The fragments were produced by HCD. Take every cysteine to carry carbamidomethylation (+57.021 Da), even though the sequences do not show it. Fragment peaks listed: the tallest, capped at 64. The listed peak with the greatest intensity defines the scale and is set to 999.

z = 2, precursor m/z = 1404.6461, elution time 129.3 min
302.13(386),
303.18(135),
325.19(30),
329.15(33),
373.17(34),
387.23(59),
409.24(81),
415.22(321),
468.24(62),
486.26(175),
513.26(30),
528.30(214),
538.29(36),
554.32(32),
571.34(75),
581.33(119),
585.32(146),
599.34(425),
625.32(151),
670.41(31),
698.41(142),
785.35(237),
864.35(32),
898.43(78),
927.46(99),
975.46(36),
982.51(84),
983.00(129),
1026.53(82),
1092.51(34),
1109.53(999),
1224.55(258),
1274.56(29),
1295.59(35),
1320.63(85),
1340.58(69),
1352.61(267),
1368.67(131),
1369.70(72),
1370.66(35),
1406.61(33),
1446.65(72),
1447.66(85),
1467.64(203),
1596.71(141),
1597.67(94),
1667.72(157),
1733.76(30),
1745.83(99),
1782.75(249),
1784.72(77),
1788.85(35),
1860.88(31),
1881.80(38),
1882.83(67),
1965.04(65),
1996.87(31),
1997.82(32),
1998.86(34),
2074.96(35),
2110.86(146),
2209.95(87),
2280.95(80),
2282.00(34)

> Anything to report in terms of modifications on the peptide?
No, none to report.

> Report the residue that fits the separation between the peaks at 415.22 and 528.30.
A difference of 113.08 is observed; it matches leucine or isoleucine (L/I), residue mass 113.08.

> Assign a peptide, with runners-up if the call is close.
SDVILAVNDVDAEDGADPNLCSEYVK
Conf.: 99%
Not ruled out: none

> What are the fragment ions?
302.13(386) b(3),
303.18(135) ?,
325.19(30) internal-PNL,
329.15(33) internal-VND,
373.17(34) ?,
387.23(59) a(4),
409.24(81) y(3),
415.22(321) b(4),
468.24(62) ?,
486.26(175) ?,
513.26(30) ?,
528.30(214) b(5),
538.29(36) y(4),
554.32(32) ?,
571.34(75) a(6),
581.33(119) b(6)-18,
585.32(146) ?,
599.34(425) b(6),
625.32(151) y(5),
670.41(31) a(7),
698.41(142) b(7),
785.35(237) y(6),
864.35(32) ?,
898.43(78) y(7),
927.46(99) ?,
975.46(36) ?,
982.51(84) ?,
983.00(129) ?,
1026.53(82) ?,
1092.51(34) y(9)-17,
1109.53(999) y(9),
1224.55(258) y(10),
1274.56(29) ?,
1295.59(35) y(11),
1320.63(85) ?,
1340.58(69) ?,
1352.61(267) y(12),
1368.67(131) ?,
1369.70(72) ?,
1370.66(35) ?,
1406.61(33) ?,
1446.65(72) ?,
1447.66(85) ?,
1467.64(203) y(13),
1596.71(141) ?,
1597.67(94) ?,
1667.72(157) y(15),
1733.76(30) ?,
1745.83(99) ?,
1782.75(249) y(16),
1784.72(77) ?,
1788.85(35) ?,
1860.88(31) ?,
1881.80(38) y(17),
1882.83(67) ?,
1965.04(65) ?,
1996.87(31) ?,
1997.82(32) ?,
1998.86(34) ?,
2074.96(35) ?,
2110.86(146) y(19),
2209.95(87) y(20),
2280.95(80) ?,
2282.00(34) ?

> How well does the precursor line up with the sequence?
A theoretical m/z of 1404.6476 puts the error at -1.1 ppm.

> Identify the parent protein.
G2/mitotic-specific cyclin-B1 (CCNB1, P14635), residues 147 to 172.